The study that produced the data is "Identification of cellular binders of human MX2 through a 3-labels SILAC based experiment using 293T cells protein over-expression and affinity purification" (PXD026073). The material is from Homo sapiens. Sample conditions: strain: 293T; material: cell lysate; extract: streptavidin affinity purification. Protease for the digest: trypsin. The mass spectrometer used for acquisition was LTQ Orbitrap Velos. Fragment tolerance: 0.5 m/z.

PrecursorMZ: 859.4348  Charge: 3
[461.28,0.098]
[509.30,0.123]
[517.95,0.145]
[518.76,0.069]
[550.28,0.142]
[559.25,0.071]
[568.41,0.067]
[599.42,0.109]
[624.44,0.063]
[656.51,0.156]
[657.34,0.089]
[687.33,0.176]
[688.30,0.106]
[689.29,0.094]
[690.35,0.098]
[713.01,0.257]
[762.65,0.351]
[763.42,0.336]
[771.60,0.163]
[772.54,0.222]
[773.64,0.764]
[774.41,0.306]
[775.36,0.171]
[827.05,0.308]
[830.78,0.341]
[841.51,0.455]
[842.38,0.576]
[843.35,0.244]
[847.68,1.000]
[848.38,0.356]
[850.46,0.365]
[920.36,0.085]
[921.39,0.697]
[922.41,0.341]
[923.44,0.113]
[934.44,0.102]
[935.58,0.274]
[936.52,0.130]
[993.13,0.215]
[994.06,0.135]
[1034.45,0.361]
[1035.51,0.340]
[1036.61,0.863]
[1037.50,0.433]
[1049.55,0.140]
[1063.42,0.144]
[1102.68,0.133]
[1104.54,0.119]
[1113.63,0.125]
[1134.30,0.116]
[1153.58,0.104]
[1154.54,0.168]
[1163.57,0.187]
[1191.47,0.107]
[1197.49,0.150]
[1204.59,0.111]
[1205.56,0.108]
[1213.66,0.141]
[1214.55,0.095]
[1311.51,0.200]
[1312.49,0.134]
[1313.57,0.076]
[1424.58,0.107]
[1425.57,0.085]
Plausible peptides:
1) EENK(+4)SDMNTVLNYIFSHAQVTK(+4), 0.99
Mods: a SILAC label on K4 and a SILAC label on K22
Molecular formula: C111H166[2H]8N30O38S
Calculated monoisotopic mass: 2575.2828 Da
Bond coverage: 16 of 21
From protein: Acetyl-CoA carboxylase 1 (ACACA, Q13085)
Protein positions: 1015-1036
Residues whose order the peaks leave open: M7-T9, F15-S16, V20-T21
Matched peaks:
m/z 461.28: y8^2 or y4-H2O
m/z 517.95: y9^2
m/z 550.28: y5
m/z 599.42: y10^2
m/z 624.44: b11-H2O^2
m/z 687.33: y6
m/z 690.35: b12^2
m/z 713.01: y12^2
m/z 762.65: y13^2
m/z 773.64: y20^3
m/z 921.39: y8
m/z 922.41: y8 iso1
m/z 935.58: y16^2
m/z 993.13: y17^2
m/z 1034.45: y9
m/z 1036.61: y18^2
m/z 1049.55: b18^2
m/z 1102.68: y19^2
m/z 1104.54: b19-H2O^2
m/z 1113.63: b19^2
m/z 1197.49: y10
m/z 1204.59: b21-H2O^2
m/z 1213.66: b21^2
m/z 1311.51: y11
m/z 1312.49: y11 iso1
m/z 1424.58: y12
m/z 1425.57: y12 iso1